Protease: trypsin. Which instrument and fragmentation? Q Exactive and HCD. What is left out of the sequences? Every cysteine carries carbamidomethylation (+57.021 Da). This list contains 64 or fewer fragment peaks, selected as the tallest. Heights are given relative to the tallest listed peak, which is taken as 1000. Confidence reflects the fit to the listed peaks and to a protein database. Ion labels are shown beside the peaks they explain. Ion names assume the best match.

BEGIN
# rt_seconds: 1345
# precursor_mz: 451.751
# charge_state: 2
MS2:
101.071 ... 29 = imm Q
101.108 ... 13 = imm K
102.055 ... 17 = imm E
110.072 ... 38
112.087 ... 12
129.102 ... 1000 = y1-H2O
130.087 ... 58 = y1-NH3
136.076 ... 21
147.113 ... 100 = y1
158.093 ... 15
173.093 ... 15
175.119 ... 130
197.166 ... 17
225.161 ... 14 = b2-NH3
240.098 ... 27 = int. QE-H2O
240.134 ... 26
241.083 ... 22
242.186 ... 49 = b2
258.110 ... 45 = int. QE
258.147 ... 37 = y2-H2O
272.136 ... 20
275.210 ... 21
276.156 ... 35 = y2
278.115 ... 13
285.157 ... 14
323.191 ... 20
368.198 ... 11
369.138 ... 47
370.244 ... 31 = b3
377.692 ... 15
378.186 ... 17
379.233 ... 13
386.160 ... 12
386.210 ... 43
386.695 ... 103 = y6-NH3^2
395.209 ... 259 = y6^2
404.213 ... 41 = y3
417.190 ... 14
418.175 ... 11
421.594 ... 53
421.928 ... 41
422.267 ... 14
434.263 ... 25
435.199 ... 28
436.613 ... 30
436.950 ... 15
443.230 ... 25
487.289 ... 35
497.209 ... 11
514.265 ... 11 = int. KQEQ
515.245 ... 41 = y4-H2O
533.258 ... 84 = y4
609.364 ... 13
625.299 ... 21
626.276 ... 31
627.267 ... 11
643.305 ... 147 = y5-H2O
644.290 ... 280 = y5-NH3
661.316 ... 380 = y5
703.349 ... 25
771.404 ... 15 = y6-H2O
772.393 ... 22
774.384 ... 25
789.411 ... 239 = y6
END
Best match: IKQEQEK
Assignment confidence: 0.90
Close rivals: -
Calculated monoisotopic mass: 901.4869 Da; Share of listed intensity explained: 75%; Bonds covered: 6 of 6; Precursor neutral mass: 901.487 Da; Residues whose order the peaks leave open: none